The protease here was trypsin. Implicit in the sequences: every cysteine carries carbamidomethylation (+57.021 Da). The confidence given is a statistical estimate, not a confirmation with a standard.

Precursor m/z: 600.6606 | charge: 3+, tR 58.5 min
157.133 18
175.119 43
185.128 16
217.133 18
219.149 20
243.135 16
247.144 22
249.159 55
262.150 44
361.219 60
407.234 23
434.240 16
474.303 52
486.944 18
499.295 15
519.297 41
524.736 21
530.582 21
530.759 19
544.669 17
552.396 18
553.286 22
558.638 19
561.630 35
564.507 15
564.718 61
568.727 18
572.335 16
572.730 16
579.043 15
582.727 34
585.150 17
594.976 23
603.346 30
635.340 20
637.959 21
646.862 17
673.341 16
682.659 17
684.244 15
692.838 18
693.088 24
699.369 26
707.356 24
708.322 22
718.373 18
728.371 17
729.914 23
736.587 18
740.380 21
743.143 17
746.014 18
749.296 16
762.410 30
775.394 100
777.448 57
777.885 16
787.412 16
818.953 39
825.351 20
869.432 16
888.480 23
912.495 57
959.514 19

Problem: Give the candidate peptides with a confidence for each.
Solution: YLNVHTLAIGDELVSR
Est. probability: 99%

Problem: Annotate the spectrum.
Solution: [(175.119, "y1"), (262.150, "y2"), (361.219, "y3"), (474.303, "y4"), (603.346, "y5"), (718.373, "y6"), (775.394, "y7"), (888.480, "y8"), (959.514, "y9"), (762.410, "y14²⁺"), (818.953, "y15²⁺"), (728.371, "b6"), (912.495, "b8"), (249.159, "a2")]

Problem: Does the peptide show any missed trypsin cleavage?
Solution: None were missed.

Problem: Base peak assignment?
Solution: The signal at m/z 775.394 is annotated y7: the last 7 residues (GDELVSR), charge 1+.